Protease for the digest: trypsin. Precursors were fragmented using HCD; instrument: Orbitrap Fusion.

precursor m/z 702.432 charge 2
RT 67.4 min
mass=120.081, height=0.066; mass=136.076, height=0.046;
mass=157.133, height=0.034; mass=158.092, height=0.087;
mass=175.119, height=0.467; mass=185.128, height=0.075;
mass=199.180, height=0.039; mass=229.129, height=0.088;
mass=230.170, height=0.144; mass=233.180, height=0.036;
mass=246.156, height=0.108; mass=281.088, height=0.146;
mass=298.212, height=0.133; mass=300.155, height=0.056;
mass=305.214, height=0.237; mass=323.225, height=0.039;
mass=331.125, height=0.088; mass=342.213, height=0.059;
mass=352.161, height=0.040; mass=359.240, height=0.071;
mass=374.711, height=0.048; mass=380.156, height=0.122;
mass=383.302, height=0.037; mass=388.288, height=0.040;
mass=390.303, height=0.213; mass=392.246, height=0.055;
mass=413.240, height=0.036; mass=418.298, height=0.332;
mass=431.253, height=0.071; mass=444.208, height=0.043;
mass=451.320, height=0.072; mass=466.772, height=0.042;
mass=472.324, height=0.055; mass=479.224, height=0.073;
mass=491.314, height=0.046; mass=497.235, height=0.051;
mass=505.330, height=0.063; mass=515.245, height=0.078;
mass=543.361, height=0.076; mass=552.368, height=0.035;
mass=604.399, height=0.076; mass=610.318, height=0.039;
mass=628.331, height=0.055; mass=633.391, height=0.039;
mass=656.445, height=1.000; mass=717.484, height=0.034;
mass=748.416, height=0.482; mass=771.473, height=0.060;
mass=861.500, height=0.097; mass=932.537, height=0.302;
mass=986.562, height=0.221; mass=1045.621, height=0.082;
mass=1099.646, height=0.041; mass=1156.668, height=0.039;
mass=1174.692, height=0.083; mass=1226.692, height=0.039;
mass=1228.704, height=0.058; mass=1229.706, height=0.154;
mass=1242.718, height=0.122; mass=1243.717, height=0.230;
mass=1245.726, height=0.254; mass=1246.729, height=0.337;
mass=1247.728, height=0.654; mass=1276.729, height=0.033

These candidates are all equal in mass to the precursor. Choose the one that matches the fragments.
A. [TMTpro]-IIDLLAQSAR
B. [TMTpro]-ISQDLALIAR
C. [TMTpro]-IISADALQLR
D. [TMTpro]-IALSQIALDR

Option: B; peptide: [TMTpro]-ISQDLALIAR. Match counts for b and y ions: 4 for A, 15 for B, 3 for C and 3 for D.

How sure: 99%
Peak assignments: y(1)+ = 175.119 | y(2)+ = 246.156 | y(3)+ = 359.240 | y(4)+ = 472.324 | y(5)+ = 543.361 | y(6)+ = 656.445 | y(7)+ = 771.473 | y(9)+ = 986.562 | b(1)+ = 418.298 | b(2)+ = 505.330 | b(3)+ = 633.391 | b(4)+ = 748.416 | b(5)+ = 861.500 | b(6)+ = 932.537 | b(7)+ = 1045.621 | y(1)-NH3+ = 158.092 | y(2)-NH3+ = 229.129 | y(3)-NH3+ = 342.213 | a(1)+ = 390.303 | internal LA-CO = 157.133 | internal LA = 185.128 | internal LAL = 298.212 | internal DLA = 300.155 | internal SQD = 331.125 | internal DLAL = 413.240 | internal SQDL = 444.208 | intact tag = 305.214